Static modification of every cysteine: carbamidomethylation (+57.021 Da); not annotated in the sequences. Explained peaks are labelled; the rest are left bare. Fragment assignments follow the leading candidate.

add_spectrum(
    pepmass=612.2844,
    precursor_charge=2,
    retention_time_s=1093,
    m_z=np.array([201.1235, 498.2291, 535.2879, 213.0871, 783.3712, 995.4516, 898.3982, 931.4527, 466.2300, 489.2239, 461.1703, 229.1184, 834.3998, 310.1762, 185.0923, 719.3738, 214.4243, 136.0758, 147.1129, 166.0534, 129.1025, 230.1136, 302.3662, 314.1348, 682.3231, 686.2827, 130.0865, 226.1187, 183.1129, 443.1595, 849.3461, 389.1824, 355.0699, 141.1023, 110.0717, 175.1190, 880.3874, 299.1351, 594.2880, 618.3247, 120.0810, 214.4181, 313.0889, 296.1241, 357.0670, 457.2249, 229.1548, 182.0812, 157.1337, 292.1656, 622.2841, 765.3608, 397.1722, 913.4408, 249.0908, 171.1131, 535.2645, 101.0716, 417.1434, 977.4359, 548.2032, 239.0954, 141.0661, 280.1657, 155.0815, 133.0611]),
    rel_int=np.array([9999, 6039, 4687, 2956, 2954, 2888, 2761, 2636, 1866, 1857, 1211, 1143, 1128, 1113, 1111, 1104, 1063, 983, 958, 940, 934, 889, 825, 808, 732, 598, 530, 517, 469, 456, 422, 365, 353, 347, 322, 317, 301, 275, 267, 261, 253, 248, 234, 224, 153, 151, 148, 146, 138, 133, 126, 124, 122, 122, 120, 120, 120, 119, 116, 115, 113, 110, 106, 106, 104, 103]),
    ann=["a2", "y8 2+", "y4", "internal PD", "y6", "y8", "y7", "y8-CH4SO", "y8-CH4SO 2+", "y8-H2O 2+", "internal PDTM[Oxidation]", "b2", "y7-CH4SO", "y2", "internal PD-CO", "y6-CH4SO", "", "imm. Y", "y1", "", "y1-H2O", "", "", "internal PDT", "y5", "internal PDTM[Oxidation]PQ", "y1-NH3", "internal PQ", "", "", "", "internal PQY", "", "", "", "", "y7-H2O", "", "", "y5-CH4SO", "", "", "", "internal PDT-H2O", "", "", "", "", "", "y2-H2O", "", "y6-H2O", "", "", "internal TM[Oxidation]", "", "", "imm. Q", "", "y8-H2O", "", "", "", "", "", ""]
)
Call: DLPDTM[Oxidation]PQYK
Posterior probability: 99%
Mods: oxidation on M6
Theoretical neutral mass: 1222.5540 Da
Mass error: +0.2 ppm
Backbone bonds with an ion: 7 of 9
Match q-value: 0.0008
Protein match: NADH-quinone oxidoreductase subunit D (nuoD, Q5ZRU1)
Location: 162-171
Taxon: Legionella pneumophila
Neutral mass: 1222.554 Da

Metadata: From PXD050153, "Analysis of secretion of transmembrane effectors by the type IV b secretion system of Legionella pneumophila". This sample is of Legionella pneumophila origin. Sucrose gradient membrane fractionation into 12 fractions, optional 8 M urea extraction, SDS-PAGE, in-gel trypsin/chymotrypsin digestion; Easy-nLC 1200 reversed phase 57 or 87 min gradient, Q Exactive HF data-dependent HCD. The sample was digested using trypsin. Ion dissociation was performed by HCD.